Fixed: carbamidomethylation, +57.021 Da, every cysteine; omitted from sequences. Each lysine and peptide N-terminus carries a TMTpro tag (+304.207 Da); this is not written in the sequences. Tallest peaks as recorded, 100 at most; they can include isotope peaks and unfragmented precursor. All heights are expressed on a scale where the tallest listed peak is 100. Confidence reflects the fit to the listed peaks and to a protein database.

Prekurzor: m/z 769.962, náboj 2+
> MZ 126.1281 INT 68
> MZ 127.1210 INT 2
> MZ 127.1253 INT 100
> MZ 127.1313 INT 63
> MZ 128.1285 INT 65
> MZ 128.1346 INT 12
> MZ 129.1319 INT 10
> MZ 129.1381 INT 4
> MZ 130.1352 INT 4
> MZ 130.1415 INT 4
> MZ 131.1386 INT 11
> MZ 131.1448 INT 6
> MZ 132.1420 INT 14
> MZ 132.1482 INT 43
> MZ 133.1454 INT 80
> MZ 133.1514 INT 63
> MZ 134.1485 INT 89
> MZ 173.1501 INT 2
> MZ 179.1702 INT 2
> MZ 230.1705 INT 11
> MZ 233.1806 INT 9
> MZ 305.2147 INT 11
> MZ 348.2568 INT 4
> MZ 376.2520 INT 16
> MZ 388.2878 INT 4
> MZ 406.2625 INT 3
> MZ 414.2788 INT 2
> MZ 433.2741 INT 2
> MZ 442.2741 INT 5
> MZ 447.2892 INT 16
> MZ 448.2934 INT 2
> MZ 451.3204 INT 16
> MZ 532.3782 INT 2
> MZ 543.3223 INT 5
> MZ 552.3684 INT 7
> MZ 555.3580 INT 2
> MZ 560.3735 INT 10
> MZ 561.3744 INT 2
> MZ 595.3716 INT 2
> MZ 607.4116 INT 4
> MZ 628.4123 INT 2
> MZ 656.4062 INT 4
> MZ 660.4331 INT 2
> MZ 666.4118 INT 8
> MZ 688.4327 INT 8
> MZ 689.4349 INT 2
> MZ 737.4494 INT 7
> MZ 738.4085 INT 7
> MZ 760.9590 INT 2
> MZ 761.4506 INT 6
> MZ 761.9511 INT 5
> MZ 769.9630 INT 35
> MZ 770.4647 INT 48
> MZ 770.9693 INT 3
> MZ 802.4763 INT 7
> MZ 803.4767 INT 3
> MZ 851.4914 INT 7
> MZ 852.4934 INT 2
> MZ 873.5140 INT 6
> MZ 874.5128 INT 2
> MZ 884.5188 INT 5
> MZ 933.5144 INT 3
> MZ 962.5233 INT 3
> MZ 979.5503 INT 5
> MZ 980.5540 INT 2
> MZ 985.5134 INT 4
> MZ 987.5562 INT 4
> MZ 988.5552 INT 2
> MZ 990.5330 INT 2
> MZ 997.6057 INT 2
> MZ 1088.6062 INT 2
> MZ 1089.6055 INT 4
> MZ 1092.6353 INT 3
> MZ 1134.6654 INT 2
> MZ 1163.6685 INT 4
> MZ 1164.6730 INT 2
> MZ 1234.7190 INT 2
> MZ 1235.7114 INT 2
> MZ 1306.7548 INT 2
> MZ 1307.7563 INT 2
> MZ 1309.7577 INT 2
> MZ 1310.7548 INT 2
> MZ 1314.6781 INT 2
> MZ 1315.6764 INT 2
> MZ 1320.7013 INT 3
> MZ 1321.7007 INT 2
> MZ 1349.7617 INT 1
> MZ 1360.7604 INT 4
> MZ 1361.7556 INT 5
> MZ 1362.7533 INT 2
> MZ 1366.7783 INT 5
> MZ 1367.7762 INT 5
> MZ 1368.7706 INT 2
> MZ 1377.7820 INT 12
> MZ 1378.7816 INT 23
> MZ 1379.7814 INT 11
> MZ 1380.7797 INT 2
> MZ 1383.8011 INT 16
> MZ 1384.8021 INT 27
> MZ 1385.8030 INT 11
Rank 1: AALQNANTK
Confidence: firm
Monoisotopic mass: 1537.9073 Da
Backbone bonds with an ion: 8 of 8
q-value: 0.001
Neutral mass: 1537.909 Da
Termini: one end was not made by the enzyme
Stretches of unproven order: none
Identified fragments: 126.1281: tag reporter; 127.1210: tag reporter; 127.1253: tag reporter; 127.1313: tag reporter; 128.1285: tag reporter; 128.1346: tag reporter; 129.1319: tag reporter; 129.1381: tag reporter; 130.1352: tag reporter; 130.1415: tag reporter; 131.1386: tag reporter; 131.1448: tag reporter; 132.1420: tag reporter; 132.1482: tag reporter; 133.1454: tag reporter; 133.1514: tag reporter; 134.1485: tag reporter; 305.2147: tag ion; 348.2568: a(1); 376.2520: b(1); 447.2892: b(2); 448.2934: b(2) M+1; 451.3204: y(1); 532.3782: a(3); 552.3684: y(2); 560.3735: b(3); 561.3744: b(3) M+1; 660.4331: a(4); 666.4118: y(3); 688.4327: b(4); 689.4349: b(4) M+1; 737.4494: y(4); 760.9590: prec-18^2; 761.4506: prec-17^2; 761.9511: prec-17^2 M+1; 769.9630: prec^2; 770.4647: prec^2 M+1; 770.9693: prec^2 M+2; 802.4763: b(5); 803.4767: b(5) M+1; 851.4914: y(5); 852.4934: y(5) M+1; 873.5140: b(6); 874.5128: b(6) M+1; 962.5233: y(6)-17; 979.5503: y(6); 980.5540: y(6) M+1; 987.5562: b(7); 988.5552: b(7) M+1; 1088.6062: b(8); 1092.6353: y(7); 1163.6685: y(8); 1164.6730: y(8) M+1

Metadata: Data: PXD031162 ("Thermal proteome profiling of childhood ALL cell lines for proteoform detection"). Source species: Homo sapiens. Sample conditions: material: cells; health: childhood B cell precursor acute lymphoblastic leukemia; extract: soluble protein after heat treatment; fraction: 57. Digestion was done with trypsin. These are HCD spectra acquired on Q Exactive HF.